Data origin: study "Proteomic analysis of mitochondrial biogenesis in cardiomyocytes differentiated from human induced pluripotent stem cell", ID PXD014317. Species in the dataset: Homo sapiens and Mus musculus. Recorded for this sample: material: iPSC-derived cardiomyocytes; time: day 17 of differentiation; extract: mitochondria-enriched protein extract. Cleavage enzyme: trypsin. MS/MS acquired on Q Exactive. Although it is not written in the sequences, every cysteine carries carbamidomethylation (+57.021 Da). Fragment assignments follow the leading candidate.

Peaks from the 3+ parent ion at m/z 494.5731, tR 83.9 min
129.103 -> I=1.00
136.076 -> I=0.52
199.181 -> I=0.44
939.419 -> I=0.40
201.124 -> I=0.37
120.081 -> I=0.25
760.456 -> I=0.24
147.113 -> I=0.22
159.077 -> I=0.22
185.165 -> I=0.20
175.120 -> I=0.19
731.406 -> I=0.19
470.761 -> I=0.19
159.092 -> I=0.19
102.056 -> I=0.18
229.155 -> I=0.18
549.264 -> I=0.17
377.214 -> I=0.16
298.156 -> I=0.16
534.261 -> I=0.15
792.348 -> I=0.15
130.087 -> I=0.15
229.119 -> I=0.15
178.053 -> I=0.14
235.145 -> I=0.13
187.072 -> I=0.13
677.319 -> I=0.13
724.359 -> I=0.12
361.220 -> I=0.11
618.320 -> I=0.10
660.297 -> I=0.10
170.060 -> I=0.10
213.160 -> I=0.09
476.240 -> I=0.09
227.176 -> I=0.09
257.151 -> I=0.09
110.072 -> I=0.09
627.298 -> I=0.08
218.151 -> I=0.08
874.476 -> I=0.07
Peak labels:
* 102.056 = E immonium
* 120.081 = F immonium
* 159.092 = W immonium
* 175.120 = y1
* 201.124 = a2
* 229.119 = b2
* 377.214 = y3
* 534.261 = y9(2+)
* 549.264 = y5
* 627.298 = y10(2+)
* 660.297 = y6-NH3
* 677.319 = y6
* 792.348 = y7
* 939.419 = y8
Proposed peptide: VEWKFDQGDTTR [0.99]
Modifications: none; Theoretical neutral mass: 1480.6947 Da; Precursor error: +1.9 ppm; Explained intensity: 34%; Cleavages seen: 8 of 11; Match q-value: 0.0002; From protein: Junctional adhesion molecule A (F11R, Q9Y624); Location: 60-71; Precursor neutral mass: 1480.697 Da